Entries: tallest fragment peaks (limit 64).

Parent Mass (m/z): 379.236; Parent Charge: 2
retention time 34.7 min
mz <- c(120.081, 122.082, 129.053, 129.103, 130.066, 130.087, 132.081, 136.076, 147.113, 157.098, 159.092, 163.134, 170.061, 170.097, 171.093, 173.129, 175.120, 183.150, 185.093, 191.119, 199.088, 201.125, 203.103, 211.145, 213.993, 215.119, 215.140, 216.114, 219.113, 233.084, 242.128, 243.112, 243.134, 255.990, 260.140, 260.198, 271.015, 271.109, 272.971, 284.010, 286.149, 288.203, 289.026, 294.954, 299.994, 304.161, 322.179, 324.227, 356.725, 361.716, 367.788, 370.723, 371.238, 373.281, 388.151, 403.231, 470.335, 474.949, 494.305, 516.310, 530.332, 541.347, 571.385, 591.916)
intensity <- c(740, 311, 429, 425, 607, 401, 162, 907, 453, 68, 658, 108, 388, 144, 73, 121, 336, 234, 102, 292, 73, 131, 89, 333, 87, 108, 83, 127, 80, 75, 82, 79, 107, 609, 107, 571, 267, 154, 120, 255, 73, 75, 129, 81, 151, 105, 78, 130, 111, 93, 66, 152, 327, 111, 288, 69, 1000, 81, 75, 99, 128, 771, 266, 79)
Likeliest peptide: WTPIIK - 99%
Modifications: none
Formula: C38H60N8O8
Calculated mass: 756.4534 Da
Species: Homo sapiens
Stretches of unproven order: none
Peak annotations:
y1-H2O 129.10
y1-NH3 130.09
y1 147.11
imm. W 159.09
a2 260.14
y2 260.20
PII internal 324.23
precursor-NH3(2+) 370.72
y3 373.28
y4 470.34
y5 571.39

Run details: The sample was prepared from Homo sapiens. Enzyme: trypsin. The data were collected using HCD fragmentation.